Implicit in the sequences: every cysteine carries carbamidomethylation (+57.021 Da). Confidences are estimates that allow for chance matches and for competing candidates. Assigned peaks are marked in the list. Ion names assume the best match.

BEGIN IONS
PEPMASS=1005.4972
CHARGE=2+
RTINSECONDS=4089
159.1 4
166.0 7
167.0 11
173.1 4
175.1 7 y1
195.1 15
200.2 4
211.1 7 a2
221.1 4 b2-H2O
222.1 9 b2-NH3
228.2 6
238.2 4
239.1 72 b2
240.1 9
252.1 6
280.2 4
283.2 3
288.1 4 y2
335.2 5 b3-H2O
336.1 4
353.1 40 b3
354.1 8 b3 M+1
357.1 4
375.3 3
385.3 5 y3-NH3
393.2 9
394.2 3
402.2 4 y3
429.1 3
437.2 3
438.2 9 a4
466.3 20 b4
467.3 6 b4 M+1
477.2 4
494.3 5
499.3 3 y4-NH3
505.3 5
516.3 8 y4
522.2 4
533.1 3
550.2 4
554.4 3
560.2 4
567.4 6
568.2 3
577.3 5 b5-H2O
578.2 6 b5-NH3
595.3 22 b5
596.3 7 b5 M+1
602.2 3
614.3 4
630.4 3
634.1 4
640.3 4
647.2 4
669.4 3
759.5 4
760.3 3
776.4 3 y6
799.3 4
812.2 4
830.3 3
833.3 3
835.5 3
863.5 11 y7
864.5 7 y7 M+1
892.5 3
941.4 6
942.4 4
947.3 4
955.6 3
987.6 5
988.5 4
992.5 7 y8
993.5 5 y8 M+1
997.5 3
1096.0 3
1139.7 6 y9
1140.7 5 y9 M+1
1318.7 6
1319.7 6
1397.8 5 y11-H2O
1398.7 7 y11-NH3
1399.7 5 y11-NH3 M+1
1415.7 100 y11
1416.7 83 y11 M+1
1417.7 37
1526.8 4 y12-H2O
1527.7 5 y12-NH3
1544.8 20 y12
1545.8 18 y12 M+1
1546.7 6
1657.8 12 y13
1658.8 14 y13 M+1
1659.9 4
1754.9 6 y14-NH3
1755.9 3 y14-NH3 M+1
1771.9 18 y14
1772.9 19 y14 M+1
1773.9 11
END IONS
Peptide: THNLEP[+15.9949]YFESFINNLR
Certainty: 65%
Measured neutral mass: 2008.980 Da

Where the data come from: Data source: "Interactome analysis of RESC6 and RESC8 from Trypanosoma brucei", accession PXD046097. The sample comes from Trypanosoma brucei. Conditions of this sample: strain: procyclic form 29-13; material: mitochondrial extract; extract: streptavidin pulldown of biotinylated proteins; genotype: RESC8-TurboID, RESC14 RNAi. The digesting enzyme was trypsin. Spectra from Orbitrap Fusion Lumos, fragmentation method HCD. Expect fragment mass errors of up to 0.5 m/z.